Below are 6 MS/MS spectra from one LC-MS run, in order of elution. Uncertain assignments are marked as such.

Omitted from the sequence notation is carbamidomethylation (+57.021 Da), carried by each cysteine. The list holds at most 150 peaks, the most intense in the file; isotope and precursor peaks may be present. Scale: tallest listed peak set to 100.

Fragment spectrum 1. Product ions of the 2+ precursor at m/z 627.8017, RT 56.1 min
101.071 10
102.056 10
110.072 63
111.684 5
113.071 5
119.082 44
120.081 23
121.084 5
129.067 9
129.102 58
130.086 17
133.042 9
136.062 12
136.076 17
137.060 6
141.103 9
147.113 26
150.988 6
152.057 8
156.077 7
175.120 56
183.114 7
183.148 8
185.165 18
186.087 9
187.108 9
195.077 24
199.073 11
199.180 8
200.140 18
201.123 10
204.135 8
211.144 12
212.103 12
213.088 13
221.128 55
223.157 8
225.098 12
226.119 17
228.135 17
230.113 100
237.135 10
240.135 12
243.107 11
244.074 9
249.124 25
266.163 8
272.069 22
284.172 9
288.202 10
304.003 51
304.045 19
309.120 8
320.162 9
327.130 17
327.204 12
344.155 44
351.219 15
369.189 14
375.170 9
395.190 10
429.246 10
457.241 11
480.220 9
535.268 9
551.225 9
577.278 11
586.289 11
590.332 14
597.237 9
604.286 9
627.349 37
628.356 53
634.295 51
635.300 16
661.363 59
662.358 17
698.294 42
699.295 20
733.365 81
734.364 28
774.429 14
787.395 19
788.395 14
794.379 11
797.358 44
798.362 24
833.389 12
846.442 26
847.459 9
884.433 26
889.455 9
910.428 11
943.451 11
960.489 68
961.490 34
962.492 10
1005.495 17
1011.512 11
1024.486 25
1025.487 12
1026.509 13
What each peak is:
y(1) +R	175.120
y(4) +NM[Oxidation]D	551.225
y(5) +F	698.294
y(6) +V	797.358
y(8) +NI	1024.486
b(2) +TQ	230.113
b(3) +N	344.155
b(4) +I	457.241
y(5)-CH4SO	634.295
y(6)-CH4SO	733.365
y(7)-CH4SO	846.442
y(8)-CH4SO	960.489
b(2)-H2O	212.103
b(2)-NH3	213.088
b(3)-NH3	327.130
a(4)	429.246
int NIV	327.204
Imm-Q	101.071
Imm-F	120.081
Imm-F isotope	121.084
y(5)-CH4SO isotope	635.300
y(5) isotope	699.295
y(6)-CH4SO isotope	734.364
y(6) isotope	798.362
y(8)-CH4SO isotope	961.490
y(8)-CH4SO 2nd isotope	962.492
y(8) isotope	1025.487
Proposed sequence: TQNIVFNM[Oxidation]DR selected as M+1, 99%
Calculated monoisotopic mass: 1252.5870 Da; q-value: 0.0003; Precursor neutral mass: 1253.589 Da (M+1 peak)

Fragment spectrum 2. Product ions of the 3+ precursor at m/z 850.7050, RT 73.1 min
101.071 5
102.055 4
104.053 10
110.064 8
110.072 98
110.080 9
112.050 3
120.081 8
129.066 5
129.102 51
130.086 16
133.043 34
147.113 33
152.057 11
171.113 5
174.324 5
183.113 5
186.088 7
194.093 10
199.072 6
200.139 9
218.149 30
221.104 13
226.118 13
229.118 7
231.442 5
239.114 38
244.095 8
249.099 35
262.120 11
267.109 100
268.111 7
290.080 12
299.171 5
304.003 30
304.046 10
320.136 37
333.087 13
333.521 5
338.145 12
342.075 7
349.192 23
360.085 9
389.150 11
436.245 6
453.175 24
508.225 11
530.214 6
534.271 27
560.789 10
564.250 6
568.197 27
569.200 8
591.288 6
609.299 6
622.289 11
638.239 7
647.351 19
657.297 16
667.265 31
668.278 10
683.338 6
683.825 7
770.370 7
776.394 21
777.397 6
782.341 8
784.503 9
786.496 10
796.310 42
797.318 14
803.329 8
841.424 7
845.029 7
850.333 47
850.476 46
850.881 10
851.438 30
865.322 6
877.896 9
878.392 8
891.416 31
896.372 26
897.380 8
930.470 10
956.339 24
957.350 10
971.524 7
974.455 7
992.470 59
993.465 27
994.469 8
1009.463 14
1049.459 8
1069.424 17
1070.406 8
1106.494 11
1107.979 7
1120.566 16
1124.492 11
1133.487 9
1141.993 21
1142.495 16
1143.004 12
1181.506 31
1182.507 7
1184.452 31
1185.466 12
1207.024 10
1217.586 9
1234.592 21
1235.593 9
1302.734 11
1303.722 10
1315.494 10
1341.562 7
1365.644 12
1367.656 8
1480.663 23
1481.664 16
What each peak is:
y(1) +K	147.113
y(2) +A	218.149
y(3) +M	349.192
y(5) +GQ	534.271
y(6) +L	647.351
y(7) +E	776.394
y(8) +D	891.416
y(9) +T	992.470
y(10) +K	1120.566
y(10)(2+)	560.789
y(11) +N	1234.592
y(12) +M	1365.644
y(12)(2+)	683.338
y(13) +D	1480.663
y(19)(2+)	1106.494
y(20)(2+) +A	1141.993
b(2) +HE	267.109
b(3) +A	338.145
b(4) +N[Deamidated]	453.175
b(5) +D	568.197
b(6) +V	667.265
b(7) +E	796.310
b(8) +C	956.339
b(9) +I	1069.424
b(10) +D	1184.452
b(11) +M	1315.494
y(1)-H2O	129.102
y(1)-NH3	130.086
y(2)-H2O	200.139
y(9)-H2O	974.455
y(11)-NH3	1217.586
y(11)-NH3(2+)	609.299
y(20)-NH3(2+)	1133.487
b(2)-H2O	249.099
b(3)-H2O	320.136
a(2)	239.114
int LG	171.113
int GQ	186.088
int VE	229.118
int EC	290.080
int LGQ	299.171
int VEC	389.150
Imm-Q	101.071
Imm-E	102.055
Imm-M	104.053
Imm-H	110.072
Imm-C(cam)	133.043
b(2) isotope	268.111
b(5) isotope	569.200
y(7) isotope	777.397
b(7) isotope	797.318
b(8) isotope	957.350
y(9) isotope	993.465
y(9) 2nd isotope	994.469
y(20)(2+) isotope	1142.495
y(20)(2+) 2nd isotope	1143.004
y(11) isotope	1235.593
y(13) isotope	1481.664
Proposed sequence: HEAN[Deamidated]DVECIDMNKTDELGQMAK selected as M+1, 90%
Calculated monoisotopic mass: 2548.0880 Da; Precursor neutral mass: 2549.093 Da (M+1 peak)

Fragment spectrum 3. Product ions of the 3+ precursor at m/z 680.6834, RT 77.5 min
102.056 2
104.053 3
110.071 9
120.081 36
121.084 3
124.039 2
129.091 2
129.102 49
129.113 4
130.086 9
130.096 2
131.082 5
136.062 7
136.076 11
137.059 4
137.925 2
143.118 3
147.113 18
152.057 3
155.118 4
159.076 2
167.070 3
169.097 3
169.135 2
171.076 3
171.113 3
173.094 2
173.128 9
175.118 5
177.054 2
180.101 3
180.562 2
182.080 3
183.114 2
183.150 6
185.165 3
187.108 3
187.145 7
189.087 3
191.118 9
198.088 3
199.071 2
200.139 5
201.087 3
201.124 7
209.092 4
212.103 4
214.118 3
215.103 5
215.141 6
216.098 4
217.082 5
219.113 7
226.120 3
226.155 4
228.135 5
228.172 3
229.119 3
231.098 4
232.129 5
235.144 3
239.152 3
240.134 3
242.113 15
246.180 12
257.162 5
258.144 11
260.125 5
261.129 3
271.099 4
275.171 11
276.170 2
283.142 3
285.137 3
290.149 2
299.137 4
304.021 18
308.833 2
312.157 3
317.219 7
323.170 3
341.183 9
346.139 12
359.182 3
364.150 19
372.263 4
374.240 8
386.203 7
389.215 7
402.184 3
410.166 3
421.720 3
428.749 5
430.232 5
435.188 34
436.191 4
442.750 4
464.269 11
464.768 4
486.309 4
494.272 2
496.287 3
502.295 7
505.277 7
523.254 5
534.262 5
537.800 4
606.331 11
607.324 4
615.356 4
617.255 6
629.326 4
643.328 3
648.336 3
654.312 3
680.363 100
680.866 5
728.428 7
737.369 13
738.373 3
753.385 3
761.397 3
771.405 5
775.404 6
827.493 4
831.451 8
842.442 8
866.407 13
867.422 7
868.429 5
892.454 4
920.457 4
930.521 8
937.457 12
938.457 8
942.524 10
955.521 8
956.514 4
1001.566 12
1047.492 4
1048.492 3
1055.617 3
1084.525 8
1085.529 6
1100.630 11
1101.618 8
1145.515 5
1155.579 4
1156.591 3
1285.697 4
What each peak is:
y(1) +K	147.113
y(2) +Q	275.171
y(3) +V	374.240
y(4) +M	505.277
y(5) +T	606.331
y(6) +M	737.369
y(7) +E	866.407
y(8) +A	937.457
y(9) +F	1084.525
b(2) +KV	228.172
b(8)	771.405
b(8)(2+)	386.203
b(9)(2+) +I	442.750
b(10) +A	955.521
y(1)-H2O	129.102
y(1)-NH3	130.086
y(2)-H2O	257.162
y(2)-NH3	258.144
b(8)-H2O	753.385
b(13)-NH3(2+)	643.328
int AFA	290.149
Imm-E	102.056
Imm-M	104.053
Imm-F	120.081
Imm-F isotope	121.084
y(6) isotope	738.373
y(8) isotope	938.457
y(9) isotope	1085.529
Proposed sequence: KVADKGGDIAFAEMTMVQK selected as M+1, 98%
Calculated monoisotopic mass: 2038.0227 Da; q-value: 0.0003; Precursor neutral mass: 2039.028 Da (M+1 peak)

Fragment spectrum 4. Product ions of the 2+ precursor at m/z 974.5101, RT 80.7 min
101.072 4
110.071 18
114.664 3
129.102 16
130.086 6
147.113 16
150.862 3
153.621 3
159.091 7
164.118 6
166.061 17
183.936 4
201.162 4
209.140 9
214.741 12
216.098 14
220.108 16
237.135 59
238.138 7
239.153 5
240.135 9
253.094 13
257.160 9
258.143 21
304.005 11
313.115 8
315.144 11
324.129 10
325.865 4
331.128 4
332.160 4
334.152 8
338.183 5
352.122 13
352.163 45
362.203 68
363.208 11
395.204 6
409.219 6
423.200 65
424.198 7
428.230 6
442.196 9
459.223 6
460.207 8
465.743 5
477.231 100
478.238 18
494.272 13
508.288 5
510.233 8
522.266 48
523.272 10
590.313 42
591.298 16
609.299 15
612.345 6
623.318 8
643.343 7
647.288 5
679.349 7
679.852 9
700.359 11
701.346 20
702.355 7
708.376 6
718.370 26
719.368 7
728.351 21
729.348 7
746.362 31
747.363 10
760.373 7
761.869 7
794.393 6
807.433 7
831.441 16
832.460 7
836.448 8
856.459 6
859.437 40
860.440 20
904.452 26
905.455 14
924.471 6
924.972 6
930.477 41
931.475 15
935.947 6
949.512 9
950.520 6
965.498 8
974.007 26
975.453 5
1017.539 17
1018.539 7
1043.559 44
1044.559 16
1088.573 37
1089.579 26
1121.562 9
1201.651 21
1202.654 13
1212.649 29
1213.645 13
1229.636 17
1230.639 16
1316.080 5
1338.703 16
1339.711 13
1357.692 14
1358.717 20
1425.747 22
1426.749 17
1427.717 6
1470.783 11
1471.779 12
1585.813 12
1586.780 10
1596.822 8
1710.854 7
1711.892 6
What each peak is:
y(1) +K	147.113
y(3) +SQ	362.203
y(4) +N[Deamidated]	477.231
y(5) +I	590.313
y(6) +Q	718.370
y(7) +W	904.452
y(8) +L	1017.539
y(9) +A	1088.573
y(10) +I	1201.651
y(11) +H	1338.703
y(12) +S	1425.747
y(15) +DAV	1710.854
y(16)(2+) +H	924.471
b(2) +VH	237.135
b(3) +D	352.163
b(4) +A	423.200
b(5) +V	522.266
b(6) +S	609.299
b(7) +H	746.362
b(8) +I	859.437
b(9) +A	930.477
b(9)(2+)	465.743
b(10) +L	1043.559
b(11) +W	1229.636
b(12) +Q	1357.692
b(12)(2+)	679.349
b(13) +I	1470.783
b(14) +N[Deamidated]	1585.813
y(1)-H2O	129.102
y(1)-NH3	130.086
y(2)-H2O	257.160
y(2)-NH3	258.143
y(4)-H2O	459.223
y(4)-NH3	460.207
y(6)-H2O	700.359
y(6)-NH3	701.346
b(3)-H2O	334.152
b(7)-H2O	728.351
a(2)	209.140
a(4)	395.204
a(5)	494.272
a(8)	831.441
p-NH3(2+)	965.498
p(2+)	974.007
int SQ	216.098
int HD	253.094
int WQ	315.144
int HDA	324.129
int SHI	338.183
int SHIA	409.219
int LWQ	428.230
Imm-Q	101.072
Imm-H	110.071
Imm-W	159.091
b(2) isotope	238.138
y(3) isotope	363.208
y(4) isotope	478.238
b(5) isotope	523.272
b(12)(2+) isotope	679.852
y(6)-NH3 isotope	702.355
y(6) isotope	719.368
b(7)-H2O isotope	729.348
b(7) isotope	747.363
b(8) isotope	860.440
y(7) isotope	905.455
y(16)(2+) isotope	924.972
b(9) isotope	931.475
y(8) isotope	1018.539
b(10) isotope	1044.559
y(9) isotope	1089.579
y(10) isotope	1202.654
b(11) isotope	1230.639
y(11) isotope	1339.711
y(12) isotope	1426.749
b(13) isotope	1471.779
Proposed sequence: VHDAVSHIALWQIN[Deamidated]SQK selected as M+1, 90%
Calculated monoisotopic mass: 1946.0010 Da; Precursor neutral mass: 1947.006 Da (M+1 peak)

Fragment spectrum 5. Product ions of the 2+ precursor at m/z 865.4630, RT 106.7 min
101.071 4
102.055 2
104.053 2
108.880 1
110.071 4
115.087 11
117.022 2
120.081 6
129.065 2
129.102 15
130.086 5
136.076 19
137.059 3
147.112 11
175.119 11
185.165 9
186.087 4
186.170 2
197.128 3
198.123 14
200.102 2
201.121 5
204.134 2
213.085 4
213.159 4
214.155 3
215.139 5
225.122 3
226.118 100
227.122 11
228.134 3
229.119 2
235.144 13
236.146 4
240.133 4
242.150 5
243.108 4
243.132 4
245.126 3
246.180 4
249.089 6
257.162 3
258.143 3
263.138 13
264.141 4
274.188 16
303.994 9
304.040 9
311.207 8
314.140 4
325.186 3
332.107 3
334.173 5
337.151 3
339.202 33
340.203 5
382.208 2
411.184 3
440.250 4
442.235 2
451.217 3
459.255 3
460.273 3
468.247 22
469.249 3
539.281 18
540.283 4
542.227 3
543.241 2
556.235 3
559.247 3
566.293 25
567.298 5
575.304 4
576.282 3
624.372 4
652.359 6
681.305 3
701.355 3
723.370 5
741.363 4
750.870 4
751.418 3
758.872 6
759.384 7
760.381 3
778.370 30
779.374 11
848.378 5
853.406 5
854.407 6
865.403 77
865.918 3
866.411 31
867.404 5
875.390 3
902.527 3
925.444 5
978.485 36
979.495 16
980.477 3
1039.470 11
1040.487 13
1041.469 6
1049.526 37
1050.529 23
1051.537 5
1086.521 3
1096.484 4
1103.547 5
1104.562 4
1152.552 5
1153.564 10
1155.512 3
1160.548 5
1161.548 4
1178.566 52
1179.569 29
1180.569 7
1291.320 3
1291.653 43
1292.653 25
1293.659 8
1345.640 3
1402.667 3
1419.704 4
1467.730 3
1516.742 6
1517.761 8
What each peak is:
y(1) +R	175.119
y(2) +V	274.188
y(4) +YE	566.293
y(6) +PD	778.370
y(8) +IS	978.485
y(9) +A	1049.526
y(10) +E	1178.566
y(11) +I	1291.653
y(12) +Q	1419.704
y(13) +P	1516.742
y(13)(2+)	758.872
b(2) +VL	213.159
y(2)-NH3	257.162
y(7)-NH3	848.378
y(10)-H2O	1160.548
y(12)-NH3	1402.667
y(12)-H2O(2+)	701.355
a(2)	185.165
int LPQ	339.202
int PQIE	468.247
int PQIEA	539.281
Imm-Q	101.071
Imm-E	102.055
Imm-Y	136.076
a(2) isotope	186.170
int LPQ isotope	340.203
int PQIE isotope	469.249
int PQIEA isotope	540.283
y(4) isotope	567.298
y(6) isotope	779.374
y(8) isotope	979.495
y(9) isotope	1050.529
y(9) 2nd isotope	1051.537
y(10)-H2O isotope	1161.548
y(10) isotope	1179.569
y(10) 2nd isotope	1180.569
y(11) isotope	1292.653
y(11) 2nd isotope	1293.659
Proposed sequence: VLPQIEAISPDYEVR selected as M+1, 99%
Calculated monoisotopic mass: 1727.9094 Da; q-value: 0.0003; Precursor neutral mass: 1728.911 Da (M+1 peak)

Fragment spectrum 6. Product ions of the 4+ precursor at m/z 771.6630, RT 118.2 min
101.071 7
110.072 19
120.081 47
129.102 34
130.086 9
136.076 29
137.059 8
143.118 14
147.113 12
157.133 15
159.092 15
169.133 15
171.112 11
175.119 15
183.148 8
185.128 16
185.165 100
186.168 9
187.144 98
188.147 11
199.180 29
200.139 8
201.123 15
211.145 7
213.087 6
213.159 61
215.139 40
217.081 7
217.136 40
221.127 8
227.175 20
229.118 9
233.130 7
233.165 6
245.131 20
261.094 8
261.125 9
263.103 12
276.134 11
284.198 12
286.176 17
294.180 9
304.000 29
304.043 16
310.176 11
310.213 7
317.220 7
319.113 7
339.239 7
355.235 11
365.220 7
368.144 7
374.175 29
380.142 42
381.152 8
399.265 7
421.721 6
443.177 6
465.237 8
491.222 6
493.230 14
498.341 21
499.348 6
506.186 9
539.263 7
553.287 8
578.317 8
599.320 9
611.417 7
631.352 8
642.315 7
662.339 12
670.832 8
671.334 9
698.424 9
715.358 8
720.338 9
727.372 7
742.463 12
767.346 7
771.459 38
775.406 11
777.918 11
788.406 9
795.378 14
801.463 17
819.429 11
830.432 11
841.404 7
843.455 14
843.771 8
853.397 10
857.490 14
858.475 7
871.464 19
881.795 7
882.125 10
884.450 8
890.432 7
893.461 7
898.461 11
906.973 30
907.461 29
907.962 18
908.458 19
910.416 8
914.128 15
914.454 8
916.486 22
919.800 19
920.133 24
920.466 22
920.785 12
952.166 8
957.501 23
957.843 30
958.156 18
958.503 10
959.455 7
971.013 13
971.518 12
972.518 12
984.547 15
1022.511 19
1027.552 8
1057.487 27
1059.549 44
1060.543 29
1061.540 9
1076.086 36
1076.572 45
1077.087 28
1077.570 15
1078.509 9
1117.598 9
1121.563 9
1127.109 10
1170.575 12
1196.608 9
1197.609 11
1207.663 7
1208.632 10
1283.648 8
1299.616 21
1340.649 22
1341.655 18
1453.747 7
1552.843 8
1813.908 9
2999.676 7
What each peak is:
y(1) +R	175.119
y(4) +PLL	498.341
y(5) +L	611.417
y(6) +M	742.463
y(7) +D	857.490
y(8) +D	972.518
y(9) +S	1059.549
y(10) +H	1196.608
y(11) +S	1283.648
y(11)(2+)	642.315
y(12) +G	1340.649
y(12)(2+)	670.832
y(13) +I	1453.747
y(13)(2+)	727.372
y(16)(2+) +PYV	906.973
y(17)(2+) +K	971.013
y(18)(2+) +I	1027.552
y(19)(2+) +P	1076.086
y(24)(3+)	919.800
y(25)(3+) +L	957.501
b(2) +VL	213.159
y(16)-NH3(2+)	898.461
y(20)-H2O(2+)	1117.598
b(5)-NH3	539.263
a(2)	185.165
int PIK	339.239
int N[Deamidated]DFQ	506.186
int PIKPYV	698.424
Imm-Q	101.071
Imm-H	110.072
Imm-F	120.081
Imm-Y	136.076
a(2) isotope	186.168
y(4) isotope	499.348
y(12)(2+) isotope	671.334
y(24)(3+) isotope	920.133
y(24)(3+) 2nd isotope	920.466
y(25)(3+) isotope	957.843
y(17)(2+) isotope	971.518
y(9) isotope	1060.543
y(9) 2nd isotope	1061.540
y(10) isotope	1197.609
y(12) isotope	1341.655
Proposed sequence: VLLN[Deamidated]DFQTPIKPYVIGSHSDDMLPLLR selected as M+1, 65% or VLLNDFQ[Deamidated]TPIKPYVIGSHSDDMLPLLR selected as M+1, 15% or VLLNDFQTPIKPYVIGSHSDDMLPLLR selected as M+2, 5%
Precursor neutral mass: 3082.623 Da (M+1 peak)

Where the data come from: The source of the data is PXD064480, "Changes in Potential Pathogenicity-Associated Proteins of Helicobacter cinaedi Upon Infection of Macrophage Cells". Sampled organism(s): Helicobacter cinaedi CCUG 18818 = ATCC BAA-847. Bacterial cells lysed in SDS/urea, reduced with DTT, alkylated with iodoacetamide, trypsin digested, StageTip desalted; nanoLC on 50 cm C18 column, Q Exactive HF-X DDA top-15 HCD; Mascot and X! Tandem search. Recorded for this sample: strain: ATCC BAA-847. The digest was prepared with trypsin.